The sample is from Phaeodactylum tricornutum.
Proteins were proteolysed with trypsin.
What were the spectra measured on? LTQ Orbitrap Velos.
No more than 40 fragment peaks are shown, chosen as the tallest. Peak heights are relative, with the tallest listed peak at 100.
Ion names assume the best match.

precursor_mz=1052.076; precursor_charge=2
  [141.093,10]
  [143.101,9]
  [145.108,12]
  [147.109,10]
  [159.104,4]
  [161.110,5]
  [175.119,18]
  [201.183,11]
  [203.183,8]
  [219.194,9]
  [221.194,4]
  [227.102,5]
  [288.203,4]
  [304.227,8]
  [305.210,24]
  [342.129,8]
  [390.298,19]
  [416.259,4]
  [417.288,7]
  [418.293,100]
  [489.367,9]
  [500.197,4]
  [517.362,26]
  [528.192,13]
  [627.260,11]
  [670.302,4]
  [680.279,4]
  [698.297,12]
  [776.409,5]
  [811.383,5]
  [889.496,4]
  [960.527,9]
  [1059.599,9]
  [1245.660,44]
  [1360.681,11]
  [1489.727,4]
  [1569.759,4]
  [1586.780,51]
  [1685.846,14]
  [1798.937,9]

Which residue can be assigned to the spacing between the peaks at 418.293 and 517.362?
Spacing 99.069 -> valine (V), residue mass 99.068.

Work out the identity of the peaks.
[(175.119, "y1"), (288.203, "y2"), (416.259, "y3"), (776.409, "y6"), (889.496, "y7"), (960.527, "y8"), (1059.599, "y9"), (1245.660, "y11"), (1360.681, "y12"), (1489.727, "y13"), (1586.780, "y14"), (1685.846, "y15"), (418.293, "b1"), (517.362, "b2"), (1569.759, "y14-NH3"), (1798.937, "b14-NH3"), (390.298, "a1"), (489.367, "a2"), (227.102, "internal PE"), (342.129, "internal PED"), (528.192, "internal PEDGE"), (627.260, "internal PEDGEV"), (305.210, "intact tag")]

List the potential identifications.
(itraq8)-IVPEDGEVAIC(cam)TVQLR
Confidence: 99%

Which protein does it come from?
Uncharacterized protein (PTTT1_LOCUS48262, A0A8J9SI53), residues 96 to 111.

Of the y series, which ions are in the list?
y1, y2, y3, y6, y7, y8, y9, y11, y12, y13, y14 and y15.